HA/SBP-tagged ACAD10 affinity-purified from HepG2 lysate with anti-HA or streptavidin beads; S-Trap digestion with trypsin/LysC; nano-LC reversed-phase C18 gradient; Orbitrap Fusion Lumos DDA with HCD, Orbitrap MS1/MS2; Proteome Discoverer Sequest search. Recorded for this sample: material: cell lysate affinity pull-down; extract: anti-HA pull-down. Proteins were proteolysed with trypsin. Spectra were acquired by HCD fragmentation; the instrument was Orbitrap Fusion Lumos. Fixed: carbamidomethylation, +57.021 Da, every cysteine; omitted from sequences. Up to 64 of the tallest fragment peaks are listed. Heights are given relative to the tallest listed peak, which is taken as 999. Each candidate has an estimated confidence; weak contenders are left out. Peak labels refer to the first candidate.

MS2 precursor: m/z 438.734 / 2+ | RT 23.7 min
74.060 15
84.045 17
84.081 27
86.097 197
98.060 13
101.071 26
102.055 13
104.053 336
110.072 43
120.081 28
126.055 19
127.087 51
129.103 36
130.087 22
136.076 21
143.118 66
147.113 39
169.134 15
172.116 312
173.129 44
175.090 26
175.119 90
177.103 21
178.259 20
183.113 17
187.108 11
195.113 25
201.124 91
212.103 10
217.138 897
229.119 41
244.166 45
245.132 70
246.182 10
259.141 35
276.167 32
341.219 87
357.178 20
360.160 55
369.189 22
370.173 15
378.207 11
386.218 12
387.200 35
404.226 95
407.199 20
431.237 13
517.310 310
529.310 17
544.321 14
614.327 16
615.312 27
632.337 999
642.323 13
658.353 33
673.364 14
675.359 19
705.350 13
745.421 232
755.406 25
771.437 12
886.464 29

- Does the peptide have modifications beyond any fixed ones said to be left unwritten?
  No, none.

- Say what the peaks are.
  T immonium	74.060
Q-NH3 immonium	84.045
L/I immonium	86.097
Q immonium	101.071
M immonium	104.053
y1	175.119
internal-ID-CO	201.124
a2	217.138
internal-ID	229.119
b2	245.132
y2-NH3	259.141
y2	276.167
internal-DIQ	357.178
b3	360.160
y3-H2O	386.218
y3-NH3	387.200
y3	404.226
y4	517.310
y5-H2O	614.327
y5-NH3	615.312
y5	632.337
y6	745.421

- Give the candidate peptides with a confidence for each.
    MIDIQTR (prob. 99%)

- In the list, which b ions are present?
  b2 and b3.

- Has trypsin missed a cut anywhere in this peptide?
  No.

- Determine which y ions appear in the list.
  y1, y2, y3, y4, y5 and y6.